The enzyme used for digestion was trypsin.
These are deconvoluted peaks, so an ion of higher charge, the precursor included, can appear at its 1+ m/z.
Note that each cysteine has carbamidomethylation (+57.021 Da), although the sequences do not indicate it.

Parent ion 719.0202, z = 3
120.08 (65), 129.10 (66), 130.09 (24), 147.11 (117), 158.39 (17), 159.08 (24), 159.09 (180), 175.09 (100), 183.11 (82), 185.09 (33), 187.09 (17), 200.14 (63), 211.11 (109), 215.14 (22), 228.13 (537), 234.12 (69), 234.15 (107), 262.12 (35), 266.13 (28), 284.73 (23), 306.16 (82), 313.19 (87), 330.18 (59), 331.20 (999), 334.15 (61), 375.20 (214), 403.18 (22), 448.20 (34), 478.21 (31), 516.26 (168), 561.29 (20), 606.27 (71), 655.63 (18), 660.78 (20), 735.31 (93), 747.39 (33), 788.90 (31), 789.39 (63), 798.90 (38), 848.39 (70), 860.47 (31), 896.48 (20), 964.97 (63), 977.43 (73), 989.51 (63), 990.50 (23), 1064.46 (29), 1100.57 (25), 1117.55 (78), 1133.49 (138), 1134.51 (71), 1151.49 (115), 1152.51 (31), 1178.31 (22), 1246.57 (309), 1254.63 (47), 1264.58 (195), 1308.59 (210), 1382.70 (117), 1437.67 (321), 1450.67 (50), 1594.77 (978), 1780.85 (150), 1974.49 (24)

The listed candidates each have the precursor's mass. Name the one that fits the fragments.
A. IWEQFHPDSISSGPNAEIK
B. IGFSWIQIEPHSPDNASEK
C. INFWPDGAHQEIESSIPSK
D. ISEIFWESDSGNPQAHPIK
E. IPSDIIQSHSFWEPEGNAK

Answer: C, INFWPDGAHQEIESSIPSK.

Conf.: almost certain, 99%
Fragment annotation: 147.11 y1 | 234.15 y2 | 331.20 y3 | 747.39 y7 | 860.47 y8 | 989.51 y9 | 1254.63 y11 | 1382.70 y13 | 1594.77 y15 | 1780.85 y16 | 228.13 b2 | 375.20 b3 | 561.29 b4 | 129.10 y1-18 | 130.09 y1-17 | 313.19 y3-18 | 1100.57 y10-17 | 211.11 b2-17 | 200.14 a2 | 185.09 internal-PS | 234.12 internal-NF-28 | 262.12 internal-NF | 266.13 internal-HQ | 306.16 internal-FW-28 | 334.15 internal-FW | 448.20 internal-NFW | 478.21 internal-PDGAH | 606.27 internal-PDGAHQ | 120.08 imm F | 159.09 imm W